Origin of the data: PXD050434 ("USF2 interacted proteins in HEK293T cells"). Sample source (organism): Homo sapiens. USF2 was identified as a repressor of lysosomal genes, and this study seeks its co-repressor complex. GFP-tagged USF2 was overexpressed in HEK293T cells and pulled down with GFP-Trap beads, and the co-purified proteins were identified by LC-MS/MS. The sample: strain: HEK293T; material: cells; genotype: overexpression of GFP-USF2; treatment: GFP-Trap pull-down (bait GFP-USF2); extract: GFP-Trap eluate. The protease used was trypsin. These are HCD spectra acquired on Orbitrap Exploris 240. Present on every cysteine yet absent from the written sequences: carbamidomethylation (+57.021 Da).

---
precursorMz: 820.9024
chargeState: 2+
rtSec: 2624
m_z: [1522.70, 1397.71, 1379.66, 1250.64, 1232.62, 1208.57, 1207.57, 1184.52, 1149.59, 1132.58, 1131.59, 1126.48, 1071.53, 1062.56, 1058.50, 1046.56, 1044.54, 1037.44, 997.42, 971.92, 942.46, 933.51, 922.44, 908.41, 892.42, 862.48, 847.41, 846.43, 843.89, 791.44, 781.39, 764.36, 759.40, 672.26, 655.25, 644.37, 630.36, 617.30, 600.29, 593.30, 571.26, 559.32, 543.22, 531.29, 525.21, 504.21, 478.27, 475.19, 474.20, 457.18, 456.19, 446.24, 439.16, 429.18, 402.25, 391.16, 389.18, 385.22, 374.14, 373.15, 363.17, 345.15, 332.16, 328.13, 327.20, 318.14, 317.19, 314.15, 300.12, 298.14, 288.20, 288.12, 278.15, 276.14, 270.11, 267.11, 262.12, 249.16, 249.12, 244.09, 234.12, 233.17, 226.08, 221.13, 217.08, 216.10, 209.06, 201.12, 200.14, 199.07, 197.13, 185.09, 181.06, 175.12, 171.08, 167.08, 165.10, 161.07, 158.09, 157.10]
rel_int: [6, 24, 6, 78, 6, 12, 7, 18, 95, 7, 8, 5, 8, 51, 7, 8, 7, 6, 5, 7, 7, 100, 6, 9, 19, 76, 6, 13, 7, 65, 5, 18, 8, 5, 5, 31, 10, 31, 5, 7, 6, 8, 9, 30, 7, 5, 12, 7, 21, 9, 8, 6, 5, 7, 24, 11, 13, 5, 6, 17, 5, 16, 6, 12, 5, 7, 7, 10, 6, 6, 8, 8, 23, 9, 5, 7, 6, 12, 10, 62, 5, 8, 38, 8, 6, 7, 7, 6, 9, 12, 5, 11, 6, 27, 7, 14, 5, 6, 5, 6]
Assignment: ENFTSEAAFIENLR - 0.99
Modified residues: none; Theoretical neutral mass: 1639.7842 Da; Explained intensity: 61%; Cleavages seen: 12 of 13; Neutral mass: 1639.790 Da; Termini: one end was not made by the enzyme; Order not fixed by the main ion series: E1-N2
Ion assignments: y1-NH3 (158.09) | y1 (175.12) | internal SE-H2O (199.07) | a2 (216.10) | internal SE (217.08) | internal FT-CO (221.13) | b2-H2O (226.08) | internal NF-CO (234.12) | b2 (244.09) | internal FT (249.12) | internal NF (262.12) | internal SEA-H2O (270.11) | internal SEA (288.12) | y2 (288.20) | a3 (363.17) | b3-H2O (373.15) | b3-NH3 (374.14) | y3-NH3 (385.22) | b3 (391.16) | y3 (402.25) | b4-H2O (474.20) | b4-NH3 (475.19) | y4 (531.29) | y5 (644.37) | y6 (791.44) | y7 (862.48) | y8 (933.51) | b9 (997.42) | y9-H2O (1044.54) | y9 (1062.56) | y10-H2O (1131.59) | y10-NH3 (1132.58) | y10 (1149.59) | y11-H2O (1232.62) | y11 (1250.64) | y12 (1397.71)